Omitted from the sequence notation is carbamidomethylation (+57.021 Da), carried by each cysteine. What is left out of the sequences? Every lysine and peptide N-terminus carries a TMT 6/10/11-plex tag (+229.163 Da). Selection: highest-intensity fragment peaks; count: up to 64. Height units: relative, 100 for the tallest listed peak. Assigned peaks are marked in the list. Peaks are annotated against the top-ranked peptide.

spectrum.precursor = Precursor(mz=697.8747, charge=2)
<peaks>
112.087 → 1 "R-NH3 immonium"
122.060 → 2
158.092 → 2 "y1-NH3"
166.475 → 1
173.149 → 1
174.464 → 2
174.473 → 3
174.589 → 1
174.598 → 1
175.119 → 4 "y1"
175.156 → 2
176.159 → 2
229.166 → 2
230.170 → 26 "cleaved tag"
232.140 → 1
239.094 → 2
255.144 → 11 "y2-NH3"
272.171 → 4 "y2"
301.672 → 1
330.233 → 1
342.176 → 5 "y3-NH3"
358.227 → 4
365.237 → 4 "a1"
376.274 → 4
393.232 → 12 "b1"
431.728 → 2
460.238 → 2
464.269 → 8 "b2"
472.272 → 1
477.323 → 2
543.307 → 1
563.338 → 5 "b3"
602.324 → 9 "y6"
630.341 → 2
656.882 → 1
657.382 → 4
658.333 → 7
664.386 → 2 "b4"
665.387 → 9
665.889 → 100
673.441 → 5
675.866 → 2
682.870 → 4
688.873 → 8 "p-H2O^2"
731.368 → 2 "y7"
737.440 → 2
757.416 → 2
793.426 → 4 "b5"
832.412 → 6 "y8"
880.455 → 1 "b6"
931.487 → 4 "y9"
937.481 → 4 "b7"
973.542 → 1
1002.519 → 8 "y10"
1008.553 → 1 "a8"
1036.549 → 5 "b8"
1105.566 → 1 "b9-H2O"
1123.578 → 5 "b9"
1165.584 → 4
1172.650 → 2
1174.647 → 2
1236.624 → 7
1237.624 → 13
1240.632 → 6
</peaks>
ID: YAVTESGVSPR
Estimated probability: 0.90
Alternatives: none close
PTMs: only the fixed ones
Formula: C58[13C]4H100N15[15N]O20
Calculated monoisotopic mass: 1393.7404 Da
Precursor error: -4.0 ppm
Intensity explained: 41%
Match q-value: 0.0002

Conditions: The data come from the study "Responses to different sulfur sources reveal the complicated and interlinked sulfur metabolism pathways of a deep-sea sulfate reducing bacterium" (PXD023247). Biological source: Oceanidesulfovibrio marinus. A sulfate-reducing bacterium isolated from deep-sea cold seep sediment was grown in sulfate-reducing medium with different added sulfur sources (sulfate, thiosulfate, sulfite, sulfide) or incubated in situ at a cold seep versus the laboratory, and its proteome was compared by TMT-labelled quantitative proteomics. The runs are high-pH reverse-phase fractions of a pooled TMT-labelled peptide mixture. Conditions of this sample: run type: fraction series; strain: CS1; material: cells. The proteins had been digested by trypsin. Instrument: Q Exactive Plus (fragmentation by HCD).